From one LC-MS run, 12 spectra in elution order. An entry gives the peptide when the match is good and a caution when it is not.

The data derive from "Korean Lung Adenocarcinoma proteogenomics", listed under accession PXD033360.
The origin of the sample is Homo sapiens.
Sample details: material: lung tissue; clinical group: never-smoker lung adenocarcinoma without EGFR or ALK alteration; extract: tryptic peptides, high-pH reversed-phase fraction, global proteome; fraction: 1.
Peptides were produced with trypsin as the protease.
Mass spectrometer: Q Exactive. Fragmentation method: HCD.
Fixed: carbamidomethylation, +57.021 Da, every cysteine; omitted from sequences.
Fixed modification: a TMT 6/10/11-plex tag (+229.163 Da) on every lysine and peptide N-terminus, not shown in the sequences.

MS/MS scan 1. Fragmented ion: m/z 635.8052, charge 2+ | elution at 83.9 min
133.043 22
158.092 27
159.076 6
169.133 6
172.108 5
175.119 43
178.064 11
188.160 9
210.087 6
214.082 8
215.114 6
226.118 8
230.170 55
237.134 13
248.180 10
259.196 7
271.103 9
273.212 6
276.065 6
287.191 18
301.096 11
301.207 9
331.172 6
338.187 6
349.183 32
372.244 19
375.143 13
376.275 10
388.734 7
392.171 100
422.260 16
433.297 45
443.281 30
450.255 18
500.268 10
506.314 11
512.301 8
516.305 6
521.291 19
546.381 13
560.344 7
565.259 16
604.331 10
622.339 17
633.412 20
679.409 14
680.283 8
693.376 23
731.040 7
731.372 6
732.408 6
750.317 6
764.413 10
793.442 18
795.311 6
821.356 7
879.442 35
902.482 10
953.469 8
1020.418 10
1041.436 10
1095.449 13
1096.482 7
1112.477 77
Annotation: 133.043 -> immonium C(cam) | 158.092 -> y1-NH3 | 175.119 -> y1 | 215.114 -> y2-NH3 | 230.170 -> whole tag | 259.196 -> a1 | 287.191 -> b1 | 375.143 -> y3-NH3 | 392.171 -> y3 | 422.260 -> a2 | 450.255 -> b2 | 521.291 -> b3 | 604.331 -> b4-H2O | 622.339 -> b4 | 693.376 -> b5 | 750.317 -> y7 | 764.413 -> b6 | 821.356 -> y8 | 879.442 -> b7 | 1096.482 -> b9
Possible identities:
- GYATAADCGR	0.99
PTMs: only the fixed ones
Error: -1.3 ppm
Protein match: IgGFc-binding protein (FCGBP, Q9Y6R7)
Measured neutral mass: 1269.596 Da

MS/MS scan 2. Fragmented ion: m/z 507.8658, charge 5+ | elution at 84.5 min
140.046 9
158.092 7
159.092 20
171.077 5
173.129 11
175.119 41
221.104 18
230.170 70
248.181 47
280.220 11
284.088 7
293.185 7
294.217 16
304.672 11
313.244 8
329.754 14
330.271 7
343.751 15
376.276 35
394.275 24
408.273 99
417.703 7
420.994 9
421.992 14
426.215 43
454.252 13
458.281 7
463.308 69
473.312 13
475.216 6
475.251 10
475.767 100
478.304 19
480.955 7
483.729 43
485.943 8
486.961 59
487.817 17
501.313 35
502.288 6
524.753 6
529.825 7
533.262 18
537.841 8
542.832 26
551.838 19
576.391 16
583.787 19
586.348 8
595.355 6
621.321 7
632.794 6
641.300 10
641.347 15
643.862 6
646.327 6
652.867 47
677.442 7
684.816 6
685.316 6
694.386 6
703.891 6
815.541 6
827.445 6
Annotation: 158.092 -> y1-NH3 | 159.092 -> immonium W | 175.119 -> y1 | 230.170 -> whole tag | 294.217 -> b1^2 | 343.751 -> b2^2 | 408.273 -> b3^2 | 501.313 -> b4^2 | 542.832 -> b5-H2O^2 | 551.838 -> b5^2 | 586.348 -> b6-H2O^2 | 595.355 -> b6^2 | 643.862 -> b7-H2O^2 | 652.867 -> b7^2 | 694.386 -> b8-H2O^2 | 815.541 -> b3
Possible identities:
- KVEWTSDTVDNEHM(+15.99)GRR picked at isotope +1	0.85
- none of these	0.15
PTMs: oxidation on M14
Protein match: E3 ubiquitin-protein ligase PPP1R11 (PPP1R11, O60927)
Measured neutral mass: 2534.293 Da (M+1 peak)

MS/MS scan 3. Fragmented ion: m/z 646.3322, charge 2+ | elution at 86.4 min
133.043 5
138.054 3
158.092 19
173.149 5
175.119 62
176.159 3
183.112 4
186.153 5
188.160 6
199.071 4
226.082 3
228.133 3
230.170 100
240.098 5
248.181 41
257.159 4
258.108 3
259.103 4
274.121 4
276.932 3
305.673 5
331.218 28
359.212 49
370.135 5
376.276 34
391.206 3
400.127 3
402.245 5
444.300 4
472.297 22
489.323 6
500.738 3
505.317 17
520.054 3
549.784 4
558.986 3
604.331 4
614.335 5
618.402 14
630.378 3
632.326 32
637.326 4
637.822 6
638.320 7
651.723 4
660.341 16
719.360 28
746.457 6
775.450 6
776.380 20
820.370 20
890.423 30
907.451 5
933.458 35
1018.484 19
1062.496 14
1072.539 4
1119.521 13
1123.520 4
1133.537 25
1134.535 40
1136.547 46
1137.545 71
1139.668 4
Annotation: 133.043 -> immonium C(cam) | 158.092 -> y1-NH3 | 175.119 -> y1 | 228.133 -> internal QV | 230.170 -> whole tag | 257.159 -> y2-NH3 | 259.103 -> internal SGN | 274.121 -> internal LC | 331.218 -> a1 | 359.212 -> b1 | 402.245 -> y3 | 444.300 -> a2 | 472.297 -> b2 | 604.331 -> a3 | 632.326 -> b3 | 637.326 -> precursor-H2O^2 | 637.822 -> precursor-NH3^2 | 638.320 -> precursor-NH3^2 iso1 | 660.341 -> y6 | 719.360 -> b4 | 776.380 -> b5 | 820.370 -> y7 | 890.423 -> b6 | 933.458 -> y8 | 1018.484 -> b7
Possible identities:
- ELCSGNQVR	0.99
PTMs: only the fixed ones
Error: -4.2 ppm
Protein match: Thioredoxin domain-containing protein 5 (TXNDC5, Q8NBS9)
Measured neutral mass: 1290.650 Da

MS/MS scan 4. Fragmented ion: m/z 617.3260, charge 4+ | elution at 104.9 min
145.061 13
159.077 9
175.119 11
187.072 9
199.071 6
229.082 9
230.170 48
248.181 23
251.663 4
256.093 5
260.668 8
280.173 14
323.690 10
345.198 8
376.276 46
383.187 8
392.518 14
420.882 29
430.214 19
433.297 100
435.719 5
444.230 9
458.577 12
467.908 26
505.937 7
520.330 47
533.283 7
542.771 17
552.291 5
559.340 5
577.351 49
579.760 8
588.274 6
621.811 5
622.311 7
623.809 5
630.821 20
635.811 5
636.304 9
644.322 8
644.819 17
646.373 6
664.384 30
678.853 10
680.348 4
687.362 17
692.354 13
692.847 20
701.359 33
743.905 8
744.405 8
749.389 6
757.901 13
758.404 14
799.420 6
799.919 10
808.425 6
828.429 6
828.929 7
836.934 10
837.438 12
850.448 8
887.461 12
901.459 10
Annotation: 145.061 -> internal SG | 159.077 -> internal TG | 187.072 -> internal GE | 230.170 -> whole tag | 251.663 -> y3-H2O^2 | 260.668 -> y3^2 | 280.173 -> y4-H2O^2 | 323.690 -> y5-H2O^2 | 345.198 -> b1 | 376.276 -> y1 | 392.518 -> b7^3 | 430.214 -> b8^3 | 433.297 -> y2 | 435.719 -> b5-NH3^2 | 444.230 -> b5^2 | 467.908 -> b9^3 | 520.330 -> y3 | 559.340 -> y4-H2O | 577.351 -> y4 | 579.760 -> b7-NH3^2 | 588.274 -> b7^2 | 635.811 -> b8-H2O^2 | 636.304 -> b8-NH3^2 | 644.819 -> b8^2 | 646.373 -> y5-H2O | 664.384 -> y5 | 692.354 -> b9-H2O^2 | 692.847 -> b9-NH3^2 | 701.359 -> b9^2 | 749.389 -> b10-NH3^2 | 757.901 -> b10^2 | 758.404 -> b10^2 iso1 | 799.420 -> b11-H2O^2 | 799.919 -> b11-NH3^2 | 808.425 -> b11^2 | 828.429 -> b12-NH3^2 | 828.929 -> b12-NH3^2 iso1 | 836.934 -> b12^2 | 837.438 -> b12^2 iso1 | 850.448 -> y7 | 887.461 -> b5 | 901.459 -> b13^2
Possible identities:
- DRDRDQCILITGESGSGK picked at isotope +1	0.99
PTMs: only the fixed ones
Protein match: Unconventional myosin-Ia (MYO1A, Q9UBC5)
Measured neutral mass: 2465.275 Da (M+1 peak)

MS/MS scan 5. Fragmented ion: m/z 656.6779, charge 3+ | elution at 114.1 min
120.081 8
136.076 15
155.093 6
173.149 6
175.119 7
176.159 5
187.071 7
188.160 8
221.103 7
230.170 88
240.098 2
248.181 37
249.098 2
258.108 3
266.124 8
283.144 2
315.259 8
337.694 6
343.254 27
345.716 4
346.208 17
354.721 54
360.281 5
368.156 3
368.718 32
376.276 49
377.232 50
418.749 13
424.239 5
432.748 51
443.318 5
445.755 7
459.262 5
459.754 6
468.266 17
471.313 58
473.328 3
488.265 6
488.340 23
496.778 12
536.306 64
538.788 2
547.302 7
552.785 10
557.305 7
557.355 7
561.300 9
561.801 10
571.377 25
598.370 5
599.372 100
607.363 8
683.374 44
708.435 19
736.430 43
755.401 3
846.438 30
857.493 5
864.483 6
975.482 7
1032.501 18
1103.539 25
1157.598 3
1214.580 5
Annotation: 120.081 -> immonium F | 136.076 -> immonium Y | 187.071 -> internal GE | 230.170 -> whole tag | 240.098 -> internal AGE-H2O | 258.108 -> internal AGE | 266.124 -> internal QH | 315.259 -> a1 | 343.254 -> b1 | 368.718 -> b4^2 | 376.276 -> y1 | 424.239 -> b5-NH3^2 | 432.748 -> b5^2 | 443.318 -> a2 | 459.262 -> b6-H2O^2 | 459.754 -> b6-NH3^2 | 468.266 -> b6^2 | 471.313 -> b2 | 488.265 -> b7-NH3^2 | 496.778 -> b7^2 | 536.306 -> y2 | 552.785 -> b8-NH3^2 | 561.300 -> b8^2 | 561.801 -> b8^2 iso1 | 571.377 -> a3 | 599.372 -> b3 | 683.374 -> y3 | 708.435 -> a4 | 736.430 -> b4 | 846.438 -> y4 | 864.483 -> b5 | 975.482 -> y5 | 1032.501 -> y6 | 1103.539 -> y7 | 1214.580 -> y8-NH3
Possible identities:
- LQQHQAGEYFCK picked at isotope +1	0.99
PTMs: only the fixed ones
Protein match: Cartilage intermediate layer protein 1 (CILP, O75339)
Measured neutral mass: 1967.012 Da (M+1 peak)

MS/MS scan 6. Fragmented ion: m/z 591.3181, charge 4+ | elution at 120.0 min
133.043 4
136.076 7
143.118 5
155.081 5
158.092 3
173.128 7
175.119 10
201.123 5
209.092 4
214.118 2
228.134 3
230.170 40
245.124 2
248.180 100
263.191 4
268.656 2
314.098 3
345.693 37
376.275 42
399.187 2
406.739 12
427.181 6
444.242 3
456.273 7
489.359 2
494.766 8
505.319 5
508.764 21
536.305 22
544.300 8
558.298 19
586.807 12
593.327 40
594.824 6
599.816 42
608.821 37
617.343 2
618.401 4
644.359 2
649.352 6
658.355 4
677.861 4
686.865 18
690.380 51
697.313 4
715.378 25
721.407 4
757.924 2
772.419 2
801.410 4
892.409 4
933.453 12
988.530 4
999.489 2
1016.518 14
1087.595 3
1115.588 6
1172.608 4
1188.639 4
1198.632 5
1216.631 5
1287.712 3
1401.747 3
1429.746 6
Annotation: 133.043 -> immonium C(cam) | 155.081 -> internal PG | 173.128 -> internal VT-CO | 201.123 -> internal VT | 214.118 -> internal VGG | 228.134 -> internal GGL | 230.170 -> whole tag | 268.656 -> y2^2 | 345.693 -> y4^2 | 376.275 -> y1 | 444.242 -> b6^2 | 508.764 -> b7^2 | 536.305 -> y2 | 558.298 -> b8^2 | 586.807 -> precursor-NH3^4 | 593.327 -> y3 | 599.816 -> b9-H2O^2 | 608.821 -> b9^2 | 649.352 -> b10-H2O^2 | 658.355 -> b10^2 | 677.861 -> b11-H2O^2 | 686.865 -> b11^2 | 690.380 -> y4 | 715.378 -> b12^2 | 801.410 -> y5-H2O | 988.530 -> a7 | 999.489 -> b7-NH3 | 1016.518 -> b7 | 1087.595 -> a8 | 1115.588 -> b8 | 1188.639 -> a9 | 1198.632 -> b9-H2O | 1216.631 -> b9 | 1401.747 -> a12 | 1429.746 -> b12
Possible identities:
- VRGEESEVTVGGLEPGCK picked at isotope +1	0.99
PTMs: only the fixed ones
Protein match: Tenascin-X (TNXB, P22105)
Measured neutral mass: 2361.243 Da (M+1 peak)

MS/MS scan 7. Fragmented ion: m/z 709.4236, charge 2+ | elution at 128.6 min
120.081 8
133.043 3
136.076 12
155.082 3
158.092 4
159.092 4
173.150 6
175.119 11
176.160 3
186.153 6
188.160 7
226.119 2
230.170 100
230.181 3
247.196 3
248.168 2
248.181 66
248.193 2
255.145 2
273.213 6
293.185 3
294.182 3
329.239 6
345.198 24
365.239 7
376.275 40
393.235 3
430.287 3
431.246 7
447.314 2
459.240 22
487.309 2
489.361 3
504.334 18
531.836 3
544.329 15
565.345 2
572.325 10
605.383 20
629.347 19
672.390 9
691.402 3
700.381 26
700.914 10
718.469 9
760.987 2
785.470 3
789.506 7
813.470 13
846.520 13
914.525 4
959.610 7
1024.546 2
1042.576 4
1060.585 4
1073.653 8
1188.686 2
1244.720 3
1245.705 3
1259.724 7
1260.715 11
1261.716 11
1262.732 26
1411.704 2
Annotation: 230.170 -> whole tag | 345.198 -> b1 | 376.275 -> y1 | 431.246 -> a2 | 459.240 -> b2 | 487.309 -> y2-NH3 | 504.334 -> y2 | 544.329 -> a3 | 572.325 -> b3 | 605.383 -> y3 | 629.347 -> b4 | 672.390 -> a5 | 700.381 -> b5 | 700.914 -> precursor-NH3^2 | 718.469 -> y4 | 785.470 -> a6 | 789.506 -> y5 | 813.470 -> b6 | 846.520 -> y6 | 959.610 -> y7 | 1042.576 -> b8 | 1073.653 -> y8
Possible identities:
- DNLGALTQK	0.99
PTMs: only the fixed ones
Error: -1.1 ppm
Protein match: Alpha-actinin-1 (ACTN1, P12814)
Measured neutral mass: 1416.833 Da

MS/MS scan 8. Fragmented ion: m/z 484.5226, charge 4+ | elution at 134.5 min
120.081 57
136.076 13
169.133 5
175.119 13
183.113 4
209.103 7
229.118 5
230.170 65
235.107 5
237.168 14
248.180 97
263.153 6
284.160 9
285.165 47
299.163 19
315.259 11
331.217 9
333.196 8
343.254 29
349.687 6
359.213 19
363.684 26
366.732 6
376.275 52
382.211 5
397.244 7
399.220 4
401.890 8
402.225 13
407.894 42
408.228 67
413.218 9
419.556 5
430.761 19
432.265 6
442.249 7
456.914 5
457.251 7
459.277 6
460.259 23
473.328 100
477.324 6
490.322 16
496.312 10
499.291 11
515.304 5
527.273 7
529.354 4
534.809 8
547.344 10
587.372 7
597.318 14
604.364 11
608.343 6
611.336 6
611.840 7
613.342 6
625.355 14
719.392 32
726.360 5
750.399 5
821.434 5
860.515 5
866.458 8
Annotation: 120.081 -> immonium F | 230.170 -> whole tag | 237.168 -> y2^2 | 299.163 -> b3^2 | 331.217 -> a1 | 359.213 -> b1 | 363.684 -> b4^2 | 376.275 -> y1 | 413.218 -> b5^2 | 432.265 -> a2 | 442.249 -> b2-H2O | 460.259 -> b2 | 473.328 -> y2 | 527.273 -> b7^2 | 597.318 -> b3 | 726.360 -> b4
Possible identities:
- ETHEVLDM(+15.99)LFPK picked at isotope +2	0.90
PTMs: oxidation on M8
Protein match: RUS family member 1 (RUSF1, Q96GQ5)
Measured neutral mass: 1934.061 Da (M+2 peak)

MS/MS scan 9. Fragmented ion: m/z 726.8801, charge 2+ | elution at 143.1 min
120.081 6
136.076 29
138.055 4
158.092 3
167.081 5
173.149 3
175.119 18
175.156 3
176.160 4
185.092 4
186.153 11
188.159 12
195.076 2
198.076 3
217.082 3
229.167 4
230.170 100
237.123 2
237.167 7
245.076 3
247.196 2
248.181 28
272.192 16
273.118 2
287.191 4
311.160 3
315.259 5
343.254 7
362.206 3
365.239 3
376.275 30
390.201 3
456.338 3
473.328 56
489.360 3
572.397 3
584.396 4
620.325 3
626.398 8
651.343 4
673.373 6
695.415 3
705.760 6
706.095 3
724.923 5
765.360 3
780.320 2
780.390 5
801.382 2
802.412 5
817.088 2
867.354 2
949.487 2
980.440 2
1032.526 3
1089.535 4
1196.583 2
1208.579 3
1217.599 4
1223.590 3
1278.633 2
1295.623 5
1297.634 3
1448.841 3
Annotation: 120.081 -> immonium F | 158.092 -> y1-NH3 | 175.119 -> y1 | 230.170 -> whole tag | 273.118 -> y2-NH3 | 287.191 -> b1 | 651.343 -> y5 | 673.373 -> b5 | 780.390 -> y6 | 802.412 -> b6 | 949.487 -> b7 | 1032.526 -> b8-H2O | 1278.633 -> b10
Possible identities:
- GIGTDEFTLN(+0.98)R	0.75
- none of these	0.25
Measured neutral mass: 1451.746 Da

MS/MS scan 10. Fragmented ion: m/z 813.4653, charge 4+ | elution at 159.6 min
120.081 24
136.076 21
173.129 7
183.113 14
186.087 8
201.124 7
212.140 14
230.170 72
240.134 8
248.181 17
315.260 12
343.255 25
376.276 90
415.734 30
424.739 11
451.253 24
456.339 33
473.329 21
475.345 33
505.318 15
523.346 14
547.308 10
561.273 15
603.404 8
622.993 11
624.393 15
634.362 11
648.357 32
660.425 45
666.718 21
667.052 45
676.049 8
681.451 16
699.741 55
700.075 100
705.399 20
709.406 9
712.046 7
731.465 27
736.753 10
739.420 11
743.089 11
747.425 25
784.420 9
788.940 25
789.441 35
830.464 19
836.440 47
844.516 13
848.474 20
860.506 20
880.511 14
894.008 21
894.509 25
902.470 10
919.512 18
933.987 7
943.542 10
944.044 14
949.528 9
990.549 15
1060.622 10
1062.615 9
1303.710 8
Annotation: 120.081 -> immonium F | 136.076 -> immonium Y | 230.170 -> whole tag | 315.260 -> a1 | 343.255 -> b1 | 376.276 -> y1 | 456.339 -> b2 | 475.345 -> y2 | 603.404 -> y3 | 660.425 -> y4 | 681.451 -> b4 | 731.465 -> y5 | 788.940 -> b11^2 | 789.441 -> b11^2 iso1 | 844.516 -> b5 | 860.506 -> y6 | 894.008 -> b13^2 | 894.509 -> b13^2 iso1 | 943.542 -> b14^2 | 944.044 -> b14^2 iso1 | 1060.622 -> y8
Possible identities:
- ILPQYIFNSRDPIVM(+15.99)GVTVEAGQVK picked at isotope +2	0.90
PTMs: oxidation on M15
Protein match: Eukaryotic translation initiation factor 5B (EIF5B, O60841)
Measured neutral mass: 3249.832 Da (M+2 peak)

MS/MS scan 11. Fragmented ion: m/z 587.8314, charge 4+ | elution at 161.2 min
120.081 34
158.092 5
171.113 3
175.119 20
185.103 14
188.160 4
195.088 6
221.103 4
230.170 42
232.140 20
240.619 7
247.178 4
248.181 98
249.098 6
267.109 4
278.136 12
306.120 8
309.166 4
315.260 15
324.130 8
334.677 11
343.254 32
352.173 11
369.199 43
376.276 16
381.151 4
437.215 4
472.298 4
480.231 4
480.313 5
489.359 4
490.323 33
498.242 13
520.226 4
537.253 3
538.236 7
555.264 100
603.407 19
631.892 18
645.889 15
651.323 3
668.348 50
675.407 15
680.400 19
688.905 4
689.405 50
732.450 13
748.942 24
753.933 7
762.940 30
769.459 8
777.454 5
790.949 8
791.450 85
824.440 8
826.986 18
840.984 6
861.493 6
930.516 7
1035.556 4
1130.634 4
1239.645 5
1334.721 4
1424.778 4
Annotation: 120.081 -> immonium F | 158.092 -> y1-NH3 | 175.119 -> y1 | 185.103 -> y3^2 | 230.170 -> whole tag | 232.140 -> y2 | 240.619 -> y4-H2O^2 | 278.136 -> y5^2 | 306.120 -> internal GEH-H2O | 324.130 -> internal GEH | 334.677 -> y6^2 | 352.173 -> y3-NH3 | 369.199 -> y3 | 381.151 -> internal GEHG | 437.215 -> internal LGEH | 480.231 -> y4-H2O | 498.242 -> y4 | 537.253 -> y5-H2O | 538.236 -> y5-NH3 | 555.264 -> y5 | 651.323 -> y6-NH3 | 668.348 -> y6 | 824.440 -> y8
Possible identities:
- ARIFLEESLSFGVLGEHGR picked at isotope +2	0.90
PTMs: only the fixed ones
Protein match: Serine palmitoyltransferase 1 (SPTLC1, O15269)
Measured neutral mass: 2347.296 Da (M+2 peak)

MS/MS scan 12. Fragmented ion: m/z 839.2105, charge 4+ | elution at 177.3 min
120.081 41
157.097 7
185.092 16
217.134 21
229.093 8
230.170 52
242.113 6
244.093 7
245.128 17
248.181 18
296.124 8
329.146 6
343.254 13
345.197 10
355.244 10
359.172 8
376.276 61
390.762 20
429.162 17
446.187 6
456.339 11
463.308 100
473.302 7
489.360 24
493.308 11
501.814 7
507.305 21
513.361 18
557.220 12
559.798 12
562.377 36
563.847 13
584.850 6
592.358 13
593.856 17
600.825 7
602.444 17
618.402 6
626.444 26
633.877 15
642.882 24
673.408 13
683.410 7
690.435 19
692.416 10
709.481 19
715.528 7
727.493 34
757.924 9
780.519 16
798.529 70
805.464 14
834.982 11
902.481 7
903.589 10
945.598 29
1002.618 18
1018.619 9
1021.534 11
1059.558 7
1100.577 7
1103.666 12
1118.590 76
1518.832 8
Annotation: 120.081 -> immonium F | 157.097 -> internal PS-CO | 185.092 -> internal PS | 217.134 -> internal PF-CO | 229.093 -> internal NN | 230.170 -> whole tag | 244.093 -> internal DQ | 245.128 -> internal PF | 343.254 -> b1 | 359.172 -> internal NPF | 376.276 -> y1 | 429.162 -> internal PSED | 456.339 -> b2 | 463.308 -> y2 | 513.361 -> b3 | 557.220 -> internal PSEDQ | 559.798 -> y8^2 | 562.377 -> y3 | 626.444 -> b4 | 673.408 -> y4-NH3 | 690.435 -> y4 | 709.481 -> b5-H2O | 727.493 -> b5 | 780.519 -> b6-H2O | 798.529 -> b6 | 805.464 -> y5 | 945.598 -> b7 | 1002.618 -> b8 | 1021.534 -> y7 | 1100.577 -> y8-H2O | 1103.666 -> b9 | 1118.590 -> y8
Possible identities:
- LLGLTAFGTTSSATVNNPFLPSEDQVSK picked at isotope +1	0.90
PTMs: only the fixed ones
Protein match: Dual E2 ubiquitin-conjugating enzyme/E3 ubiquitin-protein ligase BIRC6 (BIRC6, Q9NR09)
Measured neutral mass: 3352.813 Da (M+1 peak)